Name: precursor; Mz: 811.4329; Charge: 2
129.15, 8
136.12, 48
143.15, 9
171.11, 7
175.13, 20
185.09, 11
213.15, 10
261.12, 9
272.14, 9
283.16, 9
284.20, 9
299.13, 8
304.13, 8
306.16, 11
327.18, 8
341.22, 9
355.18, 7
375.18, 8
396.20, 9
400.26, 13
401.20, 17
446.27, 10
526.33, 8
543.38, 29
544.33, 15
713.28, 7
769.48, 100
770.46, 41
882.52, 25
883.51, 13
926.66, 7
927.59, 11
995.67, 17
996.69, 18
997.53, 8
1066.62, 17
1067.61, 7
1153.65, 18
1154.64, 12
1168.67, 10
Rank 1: AAYYSALLPEPTGIR (0.99)
PTMs: none
Matched intensity: 63%
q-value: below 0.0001
Protein match: Choloylglycine hydrolase, putative (MSMEG_5454, A0R3F5)
Residues: 216-230
Organism: Mycolicibacterium smegmatis
Order not fixed by the main ion series: P9-E10, T12-I14
Ions assigned:
129.15, 8 "unknown"
136.12, 48 "Y immonium"
143.15, 9 "b2"
171.11, 7 "unknown"
175.13, 20 "y1"
185.09, 11 "unknown"
213.15, 10 "unknown"
261.12, 9 "unknown"
272.14, 9 "unknown"
283.16, 9 "unknown"
284.20, 9 "unknown"
299.13, 8 "unknown"
304.13, 8 "unknown"
306.16, 11 "b3"
327.18, 8 "y3-H2O"
341.22, 9 "unknown"
355.18, 7 "unknown"
375.18, 8 "unknown"
396.20, 9 "unknown"
400.26, 13 "unknown"
401.20, 17 "unknown"
446.27, 10 "y4"
526.33, 8 "y5-NH3"
543.38, 29 "y5"
544.33, 15 "unknown"
713.28, 7 "unknown"
769.48, 100 "y7"
770.46, 41 "y7 M+1"
882.52, 25 "y8"
883.51, 13 "y8 M+1"
926.66, 7 "unknown"
927.59, 11 "unknown"
995.67, 17 "y9"
996.69, 18 "unknown"
997.53, 8 "unknown"
1066.62, 17 "y10"
1067.61, 7 "y10 M+1"
1153.65, 18 "y11"
1154.64, 12 "y11 M+1"
1168.67, 10 "unknown"

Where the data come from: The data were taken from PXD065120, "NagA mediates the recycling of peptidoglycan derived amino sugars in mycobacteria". Organism of origin: Mycolicibacterium smegmatis. Recorded for this sample: material: whole cells; medium: Middlebrook 7H9; time: mid-exponential phase (OD600 0.8); genotype: wild type. The enzyme used for digestion was trypsin. Source instrument: Orbitrap Fusion. MS2 resolution: low (0.5 m/z tolerance).